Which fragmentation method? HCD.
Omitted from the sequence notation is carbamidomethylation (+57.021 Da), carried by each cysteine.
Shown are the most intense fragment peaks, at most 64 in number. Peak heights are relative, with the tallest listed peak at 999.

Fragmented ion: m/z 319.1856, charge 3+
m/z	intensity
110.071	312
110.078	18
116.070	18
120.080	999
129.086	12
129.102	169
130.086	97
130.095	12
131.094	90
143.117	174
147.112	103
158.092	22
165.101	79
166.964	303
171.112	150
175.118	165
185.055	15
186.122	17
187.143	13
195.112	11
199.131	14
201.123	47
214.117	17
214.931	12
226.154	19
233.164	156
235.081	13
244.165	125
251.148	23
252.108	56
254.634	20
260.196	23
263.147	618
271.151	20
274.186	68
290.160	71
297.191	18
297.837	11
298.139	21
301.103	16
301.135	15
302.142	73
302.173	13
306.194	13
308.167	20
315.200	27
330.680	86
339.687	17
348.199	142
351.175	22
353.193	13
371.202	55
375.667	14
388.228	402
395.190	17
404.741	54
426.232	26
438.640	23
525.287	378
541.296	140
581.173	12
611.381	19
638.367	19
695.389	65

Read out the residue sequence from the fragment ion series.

The precursor sits at m/z 319.1856 with charge 3+, so the neutral mass is 954.535 Da.

Beginning at water plus a proton (19.018), read the y ions from the C-terminus:
y1 175.118: +156.100 = R
y2 274.186: +99.068 = V
y3 388.228: +114.042 = N
y4 525.287: +137.059 = H
y5 638.367: +113.080 = L/I
y6 695.389: +57.022 = G
How far from the last y ion to MH+? 260.15 = possibly F + L/I (order not shown)

Combined: (260.15 Da)GLHNVR. These steps give only the mass of each gap. Any L could be I.

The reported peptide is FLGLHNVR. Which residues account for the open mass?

FL accounts for the 260.15 gap (calc. 260.152).
The whole peptide comes to 954.540 Da, against 954.535 measured.

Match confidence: secure
Marked peaks: 110.071 is immonium H | 120.080 is immonium F | 143.117 is int. LG-CO | 158.092 is y1-NH3+ | 171.112 is int. LG | 175.118 is y1+ | 186.122 is int. NV-CO | 214.117 is int. NV | 233.164 is a2+ | 251.148 is int. LH | 252.108 is int. HN | 254.634 is y4-NH3++ | 263.147 is y4++ | 274.186 is y2+ | 339.687 is y6-NH3++ | 348.199 is y6++ | 351.175 is int. HNV | 371.202 is y3-NH3+ | 388.228 is y3+ | 404.741 is y7++ | 525.287 is y4+ | 638.367 is y5+ | 695.389 is y6+